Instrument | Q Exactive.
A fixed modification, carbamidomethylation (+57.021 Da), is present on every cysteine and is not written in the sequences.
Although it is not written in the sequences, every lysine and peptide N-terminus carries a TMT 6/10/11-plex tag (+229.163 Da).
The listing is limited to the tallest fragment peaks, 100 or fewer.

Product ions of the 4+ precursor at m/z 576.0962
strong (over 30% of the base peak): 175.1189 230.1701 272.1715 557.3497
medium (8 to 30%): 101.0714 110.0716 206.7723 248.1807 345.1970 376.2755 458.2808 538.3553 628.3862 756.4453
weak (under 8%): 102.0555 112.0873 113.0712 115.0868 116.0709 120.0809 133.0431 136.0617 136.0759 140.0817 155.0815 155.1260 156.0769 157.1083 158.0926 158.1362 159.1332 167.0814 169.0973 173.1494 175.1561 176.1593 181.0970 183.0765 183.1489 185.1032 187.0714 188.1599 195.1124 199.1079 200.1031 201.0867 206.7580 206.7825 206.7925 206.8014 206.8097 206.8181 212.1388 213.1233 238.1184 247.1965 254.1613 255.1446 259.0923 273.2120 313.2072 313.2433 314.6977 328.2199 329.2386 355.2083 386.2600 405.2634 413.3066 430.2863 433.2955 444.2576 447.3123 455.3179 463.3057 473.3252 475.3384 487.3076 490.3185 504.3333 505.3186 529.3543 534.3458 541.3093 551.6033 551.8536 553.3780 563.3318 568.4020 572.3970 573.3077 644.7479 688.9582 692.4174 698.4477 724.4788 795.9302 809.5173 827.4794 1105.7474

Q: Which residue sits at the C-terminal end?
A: Arginine, written R.

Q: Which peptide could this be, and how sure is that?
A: DLVAQAPLKPKT(ph)PR
Posterior probability: 0.99
Other candidates: n/a

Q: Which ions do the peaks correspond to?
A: Q immonium 101.0714, R-NH3 immonium 112.0873, y1-H2O 157.1083, y1-NH3 158.0926, internal AP 169.0973, y1 175.1189, internal AQ 200.1031, tag ion 230.1701, y2-H2O 254.1613, y2-NH3 255.1446, y2 272.1715, b1 345.1970, y3-H3PO4 355.2083, y5-H3PO4++ 405.2634, a2 430.2863, internal KP 455.3179, b2 458.2808, a3 529.3543, parent-H3PO4++++ 551.6033, parent-H3PO4++++ isotope 551.8536, b3 557.3497, internal PLK 568.4020, b4 628.3862, y9-H3PO4++ 724.4788, b5 756.4453, y5-H3PO4 809.5173, b6 827.4794

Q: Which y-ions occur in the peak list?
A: y1 and y2.